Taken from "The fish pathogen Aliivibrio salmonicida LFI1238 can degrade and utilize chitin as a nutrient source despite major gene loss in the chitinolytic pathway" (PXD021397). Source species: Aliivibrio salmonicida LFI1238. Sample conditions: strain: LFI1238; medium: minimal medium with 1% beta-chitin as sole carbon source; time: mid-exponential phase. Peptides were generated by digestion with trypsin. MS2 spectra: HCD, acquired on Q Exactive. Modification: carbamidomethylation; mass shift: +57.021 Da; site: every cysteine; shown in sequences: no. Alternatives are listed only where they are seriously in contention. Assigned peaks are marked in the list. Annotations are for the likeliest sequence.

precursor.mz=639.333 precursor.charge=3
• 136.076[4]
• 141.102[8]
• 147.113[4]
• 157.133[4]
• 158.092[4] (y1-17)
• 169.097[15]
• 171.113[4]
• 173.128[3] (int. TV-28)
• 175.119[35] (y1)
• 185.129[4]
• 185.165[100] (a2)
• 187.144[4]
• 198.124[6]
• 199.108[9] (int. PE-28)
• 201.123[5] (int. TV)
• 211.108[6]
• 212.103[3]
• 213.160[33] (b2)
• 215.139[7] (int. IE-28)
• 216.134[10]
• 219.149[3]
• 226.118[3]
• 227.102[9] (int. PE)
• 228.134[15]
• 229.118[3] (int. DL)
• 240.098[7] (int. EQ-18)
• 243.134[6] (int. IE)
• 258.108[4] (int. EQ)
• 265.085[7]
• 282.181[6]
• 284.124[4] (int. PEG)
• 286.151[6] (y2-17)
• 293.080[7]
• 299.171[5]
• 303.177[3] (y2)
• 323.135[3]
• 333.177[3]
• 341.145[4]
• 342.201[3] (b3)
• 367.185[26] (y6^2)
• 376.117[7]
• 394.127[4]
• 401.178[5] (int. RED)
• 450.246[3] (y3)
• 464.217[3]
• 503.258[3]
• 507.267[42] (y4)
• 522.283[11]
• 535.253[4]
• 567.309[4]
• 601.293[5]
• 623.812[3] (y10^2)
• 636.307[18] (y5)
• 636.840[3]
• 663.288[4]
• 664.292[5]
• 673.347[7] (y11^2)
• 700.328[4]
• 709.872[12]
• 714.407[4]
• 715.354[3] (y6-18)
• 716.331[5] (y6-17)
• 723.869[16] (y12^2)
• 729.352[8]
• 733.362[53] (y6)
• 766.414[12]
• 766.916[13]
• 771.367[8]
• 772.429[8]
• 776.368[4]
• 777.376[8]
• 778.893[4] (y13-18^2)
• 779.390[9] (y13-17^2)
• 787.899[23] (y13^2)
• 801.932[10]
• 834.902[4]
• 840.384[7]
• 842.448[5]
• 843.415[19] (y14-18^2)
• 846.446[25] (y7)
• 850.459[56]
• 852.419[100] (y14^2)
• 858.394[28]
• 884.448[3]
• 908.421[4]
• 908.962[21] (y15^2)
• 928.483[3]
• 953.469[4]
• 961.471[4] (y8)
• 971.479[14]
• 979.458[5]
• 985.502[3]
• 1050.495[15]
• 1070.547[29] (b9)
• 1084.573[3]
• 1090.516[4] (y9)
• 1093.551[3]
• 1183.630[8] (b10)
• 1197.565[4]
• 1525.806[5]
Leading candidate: VIEQTVREDLPEGFQR
Confidence in the match: 0.99
PTMs: none
Calculated mass: 1914.9799 Da
Intensity explained: 60%
Cleavages seen: 15 of 15
Protein: Acetyl-coenzyme A carboxylase carboxyl transferase subunit beta (accD, B6EIW7)
Protein positions: 234-249